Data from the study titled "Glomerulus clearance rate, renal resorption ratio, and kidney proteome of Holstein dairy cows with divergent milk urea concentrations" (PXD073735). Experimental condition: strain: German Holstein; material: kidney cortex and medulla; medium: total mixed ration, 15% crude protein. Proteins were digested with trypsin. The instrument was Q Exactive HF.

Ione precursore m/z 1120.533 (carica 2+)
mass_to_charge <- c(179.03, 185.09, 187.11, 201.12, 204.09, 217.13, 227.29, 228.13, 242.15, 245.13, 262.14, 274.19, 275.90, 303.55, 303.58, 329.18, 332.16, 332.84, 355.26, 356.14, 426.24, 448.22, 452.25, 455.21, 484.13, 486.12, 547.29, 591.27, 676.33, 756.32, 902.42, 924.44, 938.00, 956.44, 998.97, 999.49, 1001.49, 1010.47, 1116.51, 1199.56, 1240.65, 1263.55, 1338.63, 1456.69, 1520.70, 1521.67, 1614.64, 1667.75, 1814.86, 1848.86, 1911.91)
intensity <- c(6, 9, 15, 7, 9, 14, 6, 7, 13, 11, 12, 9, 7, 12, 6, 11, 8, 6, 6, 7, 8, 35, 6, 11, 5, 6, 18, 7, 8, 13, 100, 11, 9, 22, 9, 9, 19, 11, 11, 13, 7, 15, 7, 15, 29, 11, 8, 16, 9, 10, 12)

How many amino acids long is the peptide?
Number of residues: 20.

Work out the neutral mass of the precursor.
2239.051 Da [(m/z − 1.00728) × 2].

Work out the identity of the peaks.
m/z 185.09: int SP
m/z 187.11: int VS
m/z 201.12: int SL
m/z 217.13: int PF-CO
m/z 242.15: b(3)
m/z 245.13: int PF
m/z 262.14: y(2)
m/z 329.18: b(4)
m/z 332.16: int SPF
m/z 356.14: int PEE
m/z 426.24: b(5)
m/z 448.22: y(3)
m/z 455.21: int VPEE
m/z 547.29: y(4)
m/z 676.33: y(5)
m/z 756.32: int PEEVWD
m/z 902.42: y(7)
m/z 924.44: y(16)-CH4SO^2
m/z 956.44: y(16)^2
m/z 1001.49: y(8)
m/z 1116.51: y(9)
m/z 1199.56: y(10)-CH4SO
m/z 1263.55: y(10)
m/z 1338.63: b(13)
m/z 1456.69: y(13)-CH4SO
m/z 1520.70: y(13)
m/z 1667.75: y(14)
m/z 1814.86: y(15)
m/z 1911.91: y(16)

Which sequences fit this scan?
AAVSPFFGSLM[+15.9949]DVPEEVWDK - 0.99

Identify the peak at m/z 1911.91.
You are looking at y(16) at m/z 1911.91, which corresponds to the last 16 residues (PFFGSLMDVPEEVWDK), charge 1+.

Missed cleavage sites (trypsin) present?
Zero.

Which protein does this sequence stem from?
Dehydrogenase/reductase SDR family member 4 (DHRS4, Q8SPU8), residues 118 to 137.

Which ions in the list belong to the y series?
y2, y3, y4, y5, y7, y8, y9, y10, y13, y14, y15 and y16.